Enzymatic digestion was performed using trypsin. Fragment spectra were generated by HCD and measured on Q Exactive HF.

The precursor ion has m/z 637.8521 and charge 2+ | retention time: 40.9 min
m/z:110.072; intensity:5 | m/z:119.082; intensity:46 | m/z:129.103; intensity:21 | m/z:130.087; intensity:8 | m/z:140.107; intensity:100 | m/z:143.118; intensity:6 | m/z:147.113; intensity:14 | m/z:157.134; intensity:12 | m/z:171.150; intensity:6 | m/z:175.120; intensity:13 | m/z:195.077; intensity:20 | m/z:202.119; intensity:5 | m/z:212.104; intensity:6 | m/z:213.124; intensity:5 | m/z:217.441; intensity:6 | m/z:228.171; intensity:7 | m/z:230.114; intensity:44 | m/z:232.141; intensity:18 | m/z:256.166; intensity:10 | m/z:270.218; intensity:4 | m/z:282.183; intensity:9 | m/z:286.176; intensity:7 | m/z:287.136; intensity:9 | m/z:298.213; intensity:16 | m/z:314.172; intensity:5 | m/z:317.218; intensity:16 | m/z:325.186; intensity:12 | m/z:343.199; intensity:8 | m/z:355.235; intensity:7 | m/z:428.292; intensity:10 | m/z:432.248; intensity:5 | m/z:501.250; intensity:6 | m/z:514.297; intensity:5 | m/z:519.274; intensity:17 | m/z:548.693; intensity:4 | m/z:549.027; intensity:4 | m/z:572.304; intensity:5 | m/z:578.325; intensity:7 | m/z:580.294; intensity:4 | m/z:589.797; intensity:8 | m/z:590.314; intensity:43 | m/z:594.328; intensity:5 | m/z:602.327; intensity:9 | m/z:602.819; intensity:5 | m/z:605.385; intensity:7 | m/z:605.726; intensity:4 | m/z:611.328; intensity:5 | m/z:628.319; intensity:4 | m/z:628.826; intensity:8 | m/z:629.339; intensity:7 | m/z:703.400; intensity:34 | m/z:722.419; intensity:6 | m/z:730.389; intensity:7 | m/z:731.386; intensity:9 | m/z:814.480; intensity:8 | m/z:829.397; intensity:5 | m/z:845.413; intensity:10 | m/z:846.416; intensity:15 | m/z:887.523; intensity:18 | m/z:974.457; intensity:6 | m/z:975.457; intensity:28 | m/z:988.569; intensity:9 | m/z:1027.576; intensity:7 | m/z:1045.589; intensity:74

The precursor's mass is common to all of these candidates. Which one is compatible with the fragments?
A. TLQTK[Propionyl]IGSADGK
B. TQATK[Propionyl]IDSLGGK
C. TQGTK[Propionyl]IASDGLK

C fits best. b and y ions matched: 2 for A, 3 for B and 13 for C.

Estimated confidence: high, 90%
Assigned peaks:
147.11  y(1)
317.22  y(3)
432.25  y(4)
519.27  y(5)
590.31  y(6)
703.40  y(7)
887.52  y(8)
988.57  y(9)
1045.59  y(10)
230.11  b(2)
287.14  b(3)
572.30  b(5)
343.20  b(6)++
129.10  y(1)-H2O
130.09  y(1)-NH3
1027.58  y(10)-H2O
514.30  y(10)-H2O++
578.33  y(11)-H2O++
212.10  b(2)-H2O
202.12  a(2)
629.34  prec-NH3++
270.22  int(K[Propionyl]I-CO)
286.18  int(TK[Propionyl])
298.21  int(K[Propionyl]I)